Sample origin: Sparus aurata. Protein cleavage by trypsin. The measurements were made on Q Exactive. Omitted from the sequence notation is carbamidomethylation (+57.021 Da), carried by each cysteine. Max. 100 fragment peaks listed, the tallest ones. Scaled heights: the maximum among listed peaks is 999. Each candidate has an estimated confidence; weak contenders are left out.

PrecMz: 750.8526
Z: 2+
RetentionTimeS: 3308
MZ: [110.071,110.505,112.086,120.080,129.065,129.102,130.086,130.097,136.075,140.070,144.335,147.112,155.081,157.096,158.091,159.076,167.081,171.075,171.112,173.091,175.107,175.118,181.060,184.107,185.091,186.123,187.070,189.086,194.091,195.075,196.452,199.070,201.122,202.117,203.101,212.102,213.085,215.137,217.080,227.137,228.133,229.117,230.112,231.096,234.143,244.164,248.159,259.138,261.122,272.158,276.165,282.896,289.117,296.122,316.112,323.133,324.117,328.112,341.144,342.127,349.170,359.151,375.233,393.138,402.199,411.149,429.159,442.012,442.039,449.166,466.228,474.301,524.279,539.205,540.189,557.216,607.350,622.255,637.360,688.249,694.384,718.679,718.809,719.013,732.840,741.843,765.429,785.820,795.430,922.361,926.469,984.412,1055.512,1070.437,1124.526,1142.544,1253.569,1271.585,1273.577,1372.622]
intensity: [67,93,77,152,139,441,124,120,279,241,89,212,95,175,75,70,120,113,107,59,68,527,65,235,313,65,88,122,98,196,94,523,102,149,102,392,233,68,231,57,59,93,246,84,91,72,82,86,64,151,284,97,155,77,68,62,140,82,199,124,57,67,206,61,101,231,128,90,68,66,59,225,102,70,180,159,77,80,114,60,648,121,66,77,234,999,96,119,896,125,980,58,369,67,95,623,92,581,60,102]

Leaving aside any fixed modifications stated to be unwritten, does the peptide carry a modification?
None to report.

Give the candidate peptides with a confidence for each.
QTESEMTGYVVTR [high, 99%]

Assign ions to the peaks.
y1 = 175.118 | y2 = 276.165 | y3 = 375.233 | y4 = 474.301 | y5 = 637.360 | y6 = 694.384 | y7 = 795.430 | y8 = 926.469 | y9 = 1055.512 | y10 = 1142.544 | y11 = 1271.585 | y12 = 1372.622 | b2 = 230.112 | b3 = 359.151 | y1-NH3 = 158.091 | y2-NH3 = 259.138 | y10-H2O = 1124.526 | y11-H2O = 1253.569 | b2-H2O = 212.102 | b2-NH3 = 213.085 | b3-H2O = 341.144 | b3-NH3 = 342.127 | b4-NH3 = 429.159 | b5-H2O = 557.216 | a2 = 202.117 | precursor-H2O++ = 741.843 | int. TG = 159.076 | int. ES-CO = 189.086 | int. ES-H2O = 199.070 | int. VT = 201.122 | int. TE-CO = 203.101 | int. ES = 217.080 | int. TE = 231.096 | int. SEMT = 449.166 | immonium R-NH3 = 112.086 | immonium Y = 136.075

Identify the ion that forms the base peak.
mz=741.843; ion=precursor-H2O++; description=the whole peptide after loss of water

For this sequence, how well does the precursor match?
The theoretical m/z is 750.8536, which gives an error of -1.3 ppm.

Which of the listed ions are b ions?
b2 and b3.